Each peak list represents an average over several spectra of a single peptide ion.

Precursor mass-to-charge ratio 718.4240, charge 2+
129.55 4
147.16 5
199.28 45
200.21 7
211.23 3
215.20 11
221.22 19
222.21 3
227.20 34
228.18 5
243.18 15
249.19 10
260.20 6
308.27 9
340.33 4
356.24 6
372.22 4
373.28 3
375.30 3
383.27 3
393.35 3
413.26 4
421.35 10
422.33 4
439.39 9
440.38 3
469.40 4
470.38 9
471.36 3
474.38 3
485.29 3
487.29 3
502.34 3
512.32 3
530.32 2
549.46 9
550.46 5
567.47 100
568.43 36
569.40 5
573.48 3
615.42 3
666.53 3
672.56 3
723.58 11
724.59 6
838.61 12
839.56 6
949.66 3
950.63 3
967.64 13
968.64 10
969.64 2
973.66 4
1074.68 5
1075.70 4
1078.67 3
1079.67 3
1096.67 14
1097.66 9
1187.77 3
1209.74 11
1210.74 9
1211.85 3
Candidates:
* LIIEEDGVPPLLK (99%)
Modified residues: none; Molecular formula: C67H114N14O20; Explained intensity: 69%; Order taken from the database: P10-L11
Peak labels:
y1: 147.16
y2: 260.20
y4: 470.38
y5: 567.47
y6: 666.53
y7: 723.58
y8: 838.61
y9: 967.64
y10: 1096.67
y11: 1209.74
b2: 227.20
b3: 340.33
b4: 469.40
y2-NH3: 243.18
y3-NH3: 356.24
y5-H2O: 549.46
y9-H2O: 949.66
y9-NH3: 950.63
y10-H2O: 1078.67
a2: 199.28
y4 13C: 471.36
y5 13C: 568.43
y7 13C: 724.59
y8 13C: 839.56
y9 13C: 968.64
y10 13C: 1097.66
y11 13C: 1210.74

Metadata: In terms of species, the sample is from Zea mays. Peptide fragmentation: HCD. Low-resolution MS/MS; allow 0.5 m/z on fragment masses.